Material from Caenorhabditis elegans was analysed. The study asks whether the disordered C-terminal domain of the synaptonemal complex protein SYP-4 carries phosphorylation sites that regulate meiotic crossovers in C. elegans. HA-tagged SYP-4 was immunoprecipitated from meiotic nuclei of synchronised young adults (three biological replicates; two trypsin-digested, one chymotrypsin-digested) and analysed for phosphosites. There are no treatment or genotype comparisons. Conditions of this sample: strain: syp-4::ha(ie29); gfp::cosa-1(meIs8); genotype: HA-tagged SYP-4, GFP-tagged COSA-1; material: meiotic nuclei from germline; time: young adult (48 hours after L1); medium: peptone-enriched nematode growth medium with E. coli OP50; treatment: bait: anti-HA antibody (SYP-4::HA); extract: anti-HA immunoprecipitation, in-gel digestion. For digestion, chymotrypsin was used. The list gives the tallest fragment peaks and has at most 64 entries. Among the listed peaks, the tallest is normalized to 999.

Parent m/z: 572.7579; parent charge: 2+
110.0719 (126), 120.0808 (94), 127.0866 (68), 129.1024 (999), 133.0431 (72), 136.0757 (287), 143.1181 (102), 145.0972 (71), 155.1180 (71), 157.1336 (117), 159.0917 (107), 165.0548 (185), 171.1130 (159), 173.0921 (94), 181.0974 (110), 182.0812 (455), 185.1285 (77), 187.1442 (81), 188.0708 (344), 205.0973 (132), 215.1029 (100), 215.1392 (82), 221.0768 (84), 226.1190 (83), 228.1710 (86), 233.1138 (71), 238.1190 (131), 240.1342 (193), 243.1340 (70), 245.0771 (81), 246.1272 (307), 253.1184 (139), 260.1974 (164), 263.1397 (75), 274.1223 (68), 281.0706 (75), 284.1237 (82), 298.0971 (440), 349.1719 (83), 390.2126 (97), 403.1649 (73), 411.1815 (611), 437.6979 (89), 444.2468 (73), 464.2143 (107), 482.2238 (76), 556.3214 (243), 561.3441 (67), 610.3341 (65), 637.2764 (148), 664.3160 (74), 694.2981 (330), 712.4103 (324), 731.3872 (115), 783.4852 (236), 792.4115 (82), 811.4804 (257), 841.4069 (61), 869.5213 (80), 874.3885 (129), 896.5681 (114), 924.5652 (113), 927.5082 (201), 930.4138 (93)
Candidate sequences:
- C[+57.0215]HLPEGPTAY, 99%
Chemical formula: C50H73N13O16S
Theoretical neutral mass: 1143.5019 Da
Error: -0.6 ppm
Intensity explained: 30%
Cleavages seen: 6 of 9
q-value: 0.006
Protein match: Brix domain-containing protein F44G4.1 (F44G4.1, P54073)
Residues: 246-255
Observed mass: 1143.501 Da
Labelled peaks: 182.0812: y1, 253.1184: y2, 298.0971: b2, 411.1815: b3, 637.2764: b5, 694.2981: b6, 482.2238: b9 2+, 874.3885: b8-H2O, 437.6979: b8-H2O 2+, 133.0431: a1, 284.1237: int(PEG), 110.0719: immonium H, 136.0757: immonium Y